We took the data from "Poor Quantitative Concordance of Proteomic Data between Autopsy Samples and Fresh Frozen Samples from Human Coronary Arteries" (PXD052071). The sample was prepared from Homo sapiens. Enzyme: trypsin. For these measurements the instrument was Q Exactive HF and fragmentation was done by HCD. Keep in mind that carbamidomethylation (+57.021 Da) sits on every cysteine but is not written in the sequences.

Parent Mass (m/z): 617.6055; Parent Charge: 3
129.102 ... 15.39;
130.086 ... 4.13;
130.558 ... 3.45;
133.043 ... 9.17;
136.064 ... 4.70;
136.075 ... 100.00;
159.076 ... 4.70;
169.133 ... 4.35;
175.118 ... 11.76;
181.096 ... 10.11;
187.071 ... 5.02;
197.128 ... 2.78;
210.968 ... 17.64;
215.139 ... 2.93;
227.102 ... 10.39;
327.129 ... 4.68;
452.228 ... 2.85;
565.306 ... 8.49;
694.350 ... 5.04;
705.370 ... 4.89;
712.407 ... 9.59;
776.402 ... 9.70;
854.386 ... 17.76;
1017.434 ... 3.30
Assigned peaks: y1 +R at 175.118, y3 +NY at 452.228, y4 +L at 565.306, y5 +E at 694.350, y6 +C at 854.386, y7 +Y at 1017.434, int(DA-CO) at 159.076, int(DA) at 187.071, imm(C(cam)) at 133.043, imm(Y) at 136.075
Candidate: EDKDAQFYCELNYR - good
Theoretical neutral mass: 1849.7941 Da | Cleavages seen: 6 of 13 | From protein: Cell surface glycoprotein MUC18 (MCAM, P43121) | Protein positions: 215-228 | Protein's organism: Homo sapiens